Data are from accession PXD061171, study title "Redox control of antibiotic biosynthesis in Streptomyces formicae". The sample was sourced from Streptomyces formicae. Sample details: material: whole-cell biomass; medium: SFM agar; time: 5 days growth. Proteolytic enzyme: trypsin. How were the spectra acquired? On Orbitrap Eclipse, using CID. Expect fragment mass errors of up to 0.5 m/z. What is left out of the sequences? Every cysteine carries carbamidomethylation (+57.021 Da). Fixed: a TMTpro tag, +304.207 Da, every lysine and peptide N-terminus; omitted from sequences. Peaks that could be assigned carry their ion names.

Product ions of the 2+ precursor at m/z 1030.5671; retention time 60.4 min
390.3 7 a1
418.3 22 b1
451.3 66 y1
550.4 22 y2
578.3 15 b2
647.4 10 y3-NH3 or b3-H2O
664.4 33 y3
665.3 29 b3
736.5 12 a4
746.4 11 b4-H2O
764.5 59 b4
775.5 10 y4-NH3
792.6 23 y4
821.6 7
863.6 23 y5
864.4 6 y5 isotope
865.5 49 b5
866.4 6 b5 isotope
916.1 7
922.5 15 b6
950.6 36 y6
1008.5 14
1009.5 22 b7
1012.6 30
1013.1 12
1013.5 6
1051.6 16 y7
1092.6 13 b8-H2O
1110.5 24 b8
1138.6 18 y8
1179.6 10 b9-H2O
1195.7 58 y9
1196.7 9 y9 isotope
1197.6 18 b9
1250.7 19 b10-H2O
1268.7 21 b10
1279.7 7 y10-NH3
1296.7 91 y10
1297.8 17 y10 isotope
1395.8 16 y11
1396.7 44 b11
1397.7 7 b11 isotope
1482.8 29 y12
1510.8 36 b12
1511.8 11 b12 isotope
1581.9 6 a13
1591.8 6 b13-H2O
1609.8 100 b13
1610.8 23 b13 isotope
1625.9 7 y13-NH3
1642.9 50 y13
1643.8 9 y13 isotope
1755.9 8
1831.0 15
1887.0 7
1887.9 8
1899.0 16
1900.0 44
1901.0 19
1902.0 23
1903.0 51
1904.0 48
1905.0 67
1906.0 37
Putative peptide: LCSVTGSTSAQNVK - 0.99
Intensity explained: 73%; Cleavages seen: 13 of 13; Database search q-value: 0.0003